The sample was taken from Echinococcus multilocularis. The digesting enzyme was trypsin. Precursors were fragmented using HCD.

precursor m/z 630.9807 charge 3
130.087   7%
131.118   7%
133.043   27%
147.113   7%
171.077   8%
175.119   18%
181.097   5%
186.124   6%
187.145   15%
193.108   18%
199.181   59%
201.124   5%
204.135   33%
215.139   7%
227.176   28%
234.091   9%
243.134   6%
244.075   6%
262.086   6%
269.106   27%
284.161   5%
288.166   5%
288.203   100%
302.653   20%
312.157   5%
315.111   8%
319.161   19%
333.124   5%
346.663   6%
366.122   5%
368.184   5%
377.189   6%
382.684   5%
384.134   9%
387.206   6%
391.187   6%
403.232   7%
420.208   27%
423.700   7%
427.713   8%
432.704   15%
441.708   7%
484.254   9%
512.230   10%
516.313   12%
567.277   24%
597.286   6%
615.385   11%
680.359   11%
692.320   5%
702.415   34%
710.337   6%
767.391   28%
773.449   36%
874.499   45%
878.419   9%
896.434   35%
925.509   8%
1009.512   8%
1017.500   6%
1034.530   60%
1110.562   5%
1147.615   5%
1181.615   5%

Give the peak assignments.
147.113: y1+ | 204.135: y2+ | 319.161: y3+ | 420.208: y4+ | 567.277: y5+ | 680.359: y6+ | 767.391: y7+ | 896.434: y8+ | 1009.512: y9+ | 1110.562: y10+ | 1181.615: y11+ | 269.106: b2+ | 384.134: b3+ | 512.230: b4+ | 710.337: b6+ | 391.187: b7++ | 441.708: b8++ | 130.087: y1-NH3+ | 186.124: y2-H2O+ | 878.419: y8-H2O+ | 366.122: b3-H2O+ | 692.320: b6-H2O+ | 346.663: b6-H2O++ | 432.704: b8-H2O++ | 597.286: b11-H2O++

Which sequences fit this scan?
HMDKPTATLESLFTDGK (0.99)
Probable second peptide in the scan: ILC[+57.0215]TASVLDIR [z=2] - 175.119: y1+ | 227.176: b2+ | 288.203: y2+ | 387.206: b3+ | 403.232: y3+ | 516.313: y4+ | 615.385: y5+ | 702.415: y6+ | 773.449: y7+ | 874.499: y8+ | 1034.530: y9+ | 1147.615: y10+